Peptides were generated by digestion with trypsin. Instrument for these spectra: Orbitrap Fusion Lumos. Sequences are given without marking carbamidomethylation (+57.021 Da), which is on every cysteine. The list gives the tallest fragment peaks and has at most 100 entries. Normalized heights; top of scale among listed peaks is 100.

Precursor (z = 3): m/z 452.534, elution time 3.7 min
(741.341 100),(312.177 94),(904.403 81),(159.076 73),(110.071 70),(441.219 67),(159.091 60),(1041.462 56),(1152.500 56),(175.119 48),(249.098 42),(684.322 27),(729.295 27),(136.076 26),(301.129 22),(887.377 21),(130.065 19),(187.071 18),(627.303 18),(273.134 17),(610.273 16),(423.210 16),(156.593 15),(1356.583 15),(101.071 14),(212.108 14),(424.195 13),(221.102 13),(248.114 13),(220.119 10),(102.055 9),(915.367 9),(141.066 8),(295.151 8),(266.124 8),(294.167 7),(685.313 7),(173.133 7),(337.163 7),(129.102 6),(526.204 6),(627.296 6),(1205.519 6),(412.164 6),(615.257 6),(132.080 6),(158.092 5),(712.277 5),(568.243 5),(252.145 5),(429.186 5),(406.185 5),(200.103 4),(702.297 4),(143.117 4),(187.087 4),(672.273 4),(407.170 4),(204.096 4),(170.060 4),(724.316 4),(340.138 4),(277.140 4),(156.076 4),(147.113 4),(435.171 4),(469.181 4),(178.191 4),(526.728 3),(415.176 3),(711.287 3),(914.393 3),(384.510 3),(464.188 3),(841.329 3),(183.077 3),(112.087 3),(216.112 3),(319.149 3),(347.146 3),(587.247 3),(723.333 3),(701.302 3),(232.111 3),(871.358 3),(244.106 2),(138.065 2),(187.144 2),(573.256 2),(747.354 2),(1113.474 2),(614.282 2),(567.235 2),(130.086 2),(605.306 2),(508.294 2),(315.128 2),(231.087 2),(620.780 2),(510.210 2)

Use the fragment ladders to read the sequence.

Precursor m/z = 452.534, charge = 3+, neutral mass = 1354.580 Da.

Take water plus a proton (19.018) as the start and read the y series from the C-terminus:
y1 175.119: +156.101 = R
y2 312.177: +137.058 = H
y3 441.219: +129.042 = E
y4 627.296: +186.077 = W
y5 684.322: +57.026 = G
y6 741.341: +57.019 = G
y7 904.403: +163.062 = Y
y8 1041.462: +137.059 = H
End of the y ladder to MH+: 314.13 = maybe Q + W; order not shown

The b-ion series, read from the N-terminus, with a start of 1.007 (one proton):
b 187.071: +186.064 = maybe W, or A + D, or E + G; order not shown
b 315.128: +128.057 = Q
b 615.257: +300.129 = maybe H + Y, or N + W; order not shown
b 672.273: +57.016 = G
b 729.295: +57.022 = G
b 915.367: +186.072 = W
Gap between the last b ion and the whole peptide (MH+, less water): 422.21 = a stretch of undetermined residues

These steps get as far as <gap 186.064>QHYGGWEHR, leaving the gaps open.

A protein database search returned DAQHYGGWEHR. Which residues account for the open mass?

186.064 = DA (calculated 186.064)
The whole peptide comes to 1354.580 Da, against 1354.580 measured.

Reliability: 99%
Assignments:
imm. Q: 101.071
imm. E: 102.055
imm. H: 110.071
imm. R-NH3: 112.087
imm. Y: 136.076
y2++: 156.593
y1-NH3: 158.092
a2: 159.076
imm. W: 159.091
y1: 175.119
b2: 187.071
AQ internal: 200.103
y3-H2O++: 212.108
GW-CO internal: 216.112
GW internal: 244.106
QH internal: 266.124
HY-CO internal: 273.134
y2-H2O: 294.167
y2-NH3: 295.151
HY internal: 301.129
y2: 312.177
b3: 315.128
AQH internal: 337.163
y3-H2O: 423.210
y3-NH3: 424.195
QHY internal: 429.186
y3: 441.219
GWEH internal: 510.210
y4-NH3: 610.273
b5: 615.257
y10++: 620.780
y4: 627.296
b6: 672.273
y5: 684.322
a7: 701.302
b7-H2O: 711.287
y6-H2O: 723.333
y6-NH3: 724.316
b7: 729.295
y6: 741.341
y7-NH3: 887.377
y7: 904.403
b8: 915.367
y8: 1041.462
y9-NH3: 1152.500